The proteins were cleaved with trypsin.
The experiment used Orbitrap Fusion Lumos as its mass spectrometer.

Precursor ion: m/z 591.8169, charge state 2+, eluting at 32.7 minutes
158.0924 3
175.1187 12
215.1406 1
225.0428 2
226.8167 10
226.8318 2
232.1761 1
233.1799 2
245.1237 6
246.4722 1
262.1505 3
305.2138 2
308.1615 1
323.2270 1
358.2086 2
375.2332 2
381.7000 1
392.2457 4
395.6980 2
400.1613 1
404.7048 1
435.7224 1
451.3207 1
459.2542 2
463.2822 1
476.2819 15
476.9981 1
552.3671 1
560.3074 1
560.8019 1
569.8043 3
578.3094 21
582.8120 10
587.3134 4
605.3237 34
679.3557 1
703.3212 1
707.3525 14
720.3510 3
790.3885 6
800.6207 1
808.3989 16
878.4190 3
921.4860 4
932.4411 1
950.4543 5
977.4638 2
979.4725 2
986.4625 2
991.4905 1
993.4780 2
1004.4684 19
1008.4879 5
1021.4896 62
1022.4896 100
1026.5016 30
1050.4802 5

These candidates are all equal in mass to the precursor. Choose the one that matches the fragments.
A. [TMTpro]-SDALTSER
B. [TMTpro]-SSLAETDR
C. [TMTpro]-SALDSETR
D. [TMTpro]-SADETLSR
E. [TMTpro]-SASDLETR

The peptide is [TMTpro]-SADETLSR (D). Match counts for b and y ions: 4 for A, 2 for B, 4 for C, 12 for D and 4 for E.

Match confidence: very strong
What each peak is: 158.0924 y1-NH3, 175.1187 y1, 245.1237 y2-NH3, 262.1505 y2, 305.2138 whole tag, 358.2086 y3-NH3, 375.2332 y3, 392.2457 b1, 459.2542 y4-NH3, 463.2822 b2, 476.2819 y4, 578.3094 b3, 582.8120 precursor-H2O^2, 587.3134 y5-H2O, 605.3237 y5, 679.3557 a4, 703.3212 y6-NH3, 707.3525 b4, 720.3510 y6, 790.3885 b5-H2O, 808.3989 b5, 921.4860 b6